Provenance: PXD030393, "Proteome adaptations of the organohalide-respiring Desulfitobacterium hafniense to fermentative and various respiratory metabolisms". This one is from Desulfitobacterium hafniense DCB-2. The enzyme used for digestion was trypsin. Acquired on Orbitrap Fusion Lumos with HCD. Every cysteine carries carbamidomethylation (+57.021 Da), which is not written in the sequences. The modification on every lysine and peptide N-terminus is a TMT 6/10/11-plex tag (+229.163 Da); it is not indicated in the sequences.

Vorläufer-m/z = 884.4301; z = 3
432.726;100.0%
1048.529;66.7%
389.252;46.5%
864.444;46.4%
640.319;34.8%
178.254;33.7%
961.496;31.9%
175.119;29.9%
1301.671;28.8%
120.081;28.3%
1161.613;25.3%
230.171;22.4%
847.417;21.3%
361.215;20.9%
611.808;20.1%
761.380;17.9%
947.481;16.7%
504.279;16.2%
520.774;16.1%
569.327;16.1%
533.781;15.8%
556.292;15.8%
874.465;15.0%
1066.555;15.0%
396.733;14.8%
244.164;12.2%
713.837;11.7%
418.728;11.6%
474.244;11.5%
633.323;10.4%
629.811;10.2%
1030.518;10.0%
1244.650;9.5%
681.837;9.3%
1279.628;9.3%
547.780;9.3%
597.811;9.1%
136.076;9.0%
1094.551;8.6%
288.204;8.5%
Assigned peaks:
mz,ion
175.119,y(1) +R
288.204,y(2) +I
389.252,y(3) +T
504.279,y(4) +D
633.323,y(5) +E
761.380,y(6) +Q
874.465,y(7) +I
961.496,y(8) +S
1048.529,y(9) +S
1161.613,y(10) +I
864.444,b(5)
432.726,b(5)(2+)
1030.518,y(9)-H2O
1244.650,y(11)-CH4SO
1301.671,y(12)-CH4SO
569.327,b(3)-NH3
847.417,b(5)-NH3
947.481,b(6)-CH4SO
1094.551,b(7)-CH4SO
1279.628,b(9)-CH4SO
120.081,immonium F
136.076,immonium Y
230.171,cleaved tag
ID: REAYDM[Oxidation]FQGM[Oxidation]ISSIQEDTIR
ID confidence: high, 99%
Chemical formula: C109[13C]4H180N29[15N]O39S2
Error: +4.3 ppm
Cleavages seen: 11 of 19
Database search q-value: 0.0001
Observed mass: 2650.268 Da